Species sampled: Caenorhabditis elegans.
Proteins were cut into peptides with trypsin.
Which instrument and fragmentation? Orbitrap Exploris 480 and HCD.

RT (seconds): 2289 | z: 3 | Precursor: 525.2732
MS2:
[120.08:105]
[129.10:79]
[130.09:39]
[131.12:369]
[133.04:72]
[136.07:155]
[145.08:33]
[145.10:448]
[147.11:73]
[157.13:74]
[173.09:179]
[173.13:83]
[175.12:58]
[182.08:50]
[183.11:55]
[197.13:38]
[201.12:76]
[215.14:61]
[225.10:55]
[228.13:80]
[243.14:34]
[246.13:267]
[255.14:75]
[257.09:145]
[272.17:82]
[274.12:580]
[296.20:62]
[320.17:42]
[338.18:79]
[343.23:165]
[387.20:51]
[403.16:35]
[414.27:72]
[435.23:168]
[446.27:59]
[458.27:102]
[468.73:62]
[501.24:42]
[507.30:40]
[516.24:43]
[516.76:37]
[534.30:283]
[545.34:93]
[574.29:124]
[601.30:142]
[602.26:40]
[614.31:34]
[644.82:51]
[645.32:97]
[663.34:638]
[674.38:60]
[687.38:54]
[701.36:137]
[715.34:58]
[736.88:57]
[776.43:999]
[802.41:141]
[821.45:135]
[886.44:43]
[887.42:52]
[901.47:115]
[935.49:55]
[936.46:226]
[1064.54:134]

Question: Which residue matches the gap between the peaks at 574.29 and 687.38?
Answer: A residue mass of 113.08, that of leucine or isoleucine (L/I), matches the observed gap of 113.09.

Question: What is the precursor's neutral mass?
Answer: Take the m/z, subtract 1.00728, multiply what remains by 3, and you get 1572.798 Da.

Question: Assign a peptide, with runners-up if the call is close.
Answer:
- TALSHYVDIC[Carbamidomethyl]APVK, very high

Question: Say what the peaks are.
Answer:
y1-H2O: 129.10
y1-NH3: 130.09
C(cam) immonium: 133.04
Y immonium: 136.07
a2: 145.10
y1: 147.11
b2: 173.09
int(LSH-H2O): 320.17
int(LSH): 338.18
y3: 343.23
y4: 414.27
int(LSHY): 501.24
y5: 574.29
y10(2+): 601.30
y11(2+): 644.82
y6: 687.38
y12(2+): 701.36
y13(2+): 736.88
y7: 802.41
b8: 887.42
y8: 901.47
y9: 1064.54

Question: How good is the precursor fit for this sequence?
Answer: A theoretical m/z of 525.2729 puts the error at +0.5 ppm.